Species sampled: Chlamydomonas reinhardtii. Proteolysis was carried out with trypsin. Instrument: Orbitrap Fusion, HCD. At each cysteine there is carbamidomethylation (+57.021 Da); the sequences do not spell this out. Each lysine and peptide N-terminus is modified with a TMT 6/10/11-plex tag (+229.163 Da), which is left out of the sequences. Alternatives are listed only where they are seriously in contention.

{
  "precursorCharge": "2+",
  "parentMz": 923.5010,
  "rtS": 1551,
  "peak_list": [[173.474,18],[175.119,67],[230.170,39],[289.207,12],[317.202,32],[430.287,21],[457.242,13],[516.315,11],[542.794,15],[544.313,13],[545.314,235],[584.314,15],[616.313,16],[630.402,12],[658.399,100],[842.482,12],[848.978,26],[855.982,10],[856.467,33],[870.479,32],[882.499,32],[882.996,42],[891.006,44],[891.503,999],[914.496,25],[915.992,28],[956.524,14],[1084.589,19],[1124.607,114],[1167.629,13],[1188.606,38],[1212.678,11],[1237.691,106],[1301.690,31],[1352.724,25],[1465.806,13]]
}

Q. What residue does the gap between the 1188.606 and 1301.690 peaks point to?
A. The two peaks differ by 113.084; this matches leucine or isoleucine (L/I), residue mass 113.084.

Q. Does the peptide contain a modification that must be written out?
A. Yes, it bears oxidation on M9.

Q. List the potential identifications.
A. SLDLPSNQM[Oxidation]VLLDR
Confidence: confident

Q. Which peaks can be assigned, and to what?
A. 175.119 y1, 230.170 whole tag, 289.207 a1, 317.202 b1, 430.287 b2, 516.315 y4, 545.314 b3, 630.402 a4, 658.399 b4, 842.482 b6, 891.503 p-CH4SO++, 914.496 p-H2O++, 956.524 b7, 1084.589 b8, 1124.607 y10-CH4SO, 1167.629 b9-CH4SO, 1188.606 y10, 1237.691 y11-CH4SO, 1301.690 y11, 1352.724 y12-CH4SO, 1465.806 y13-CH4SO

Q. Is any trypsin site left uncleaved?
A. No missed cleavages.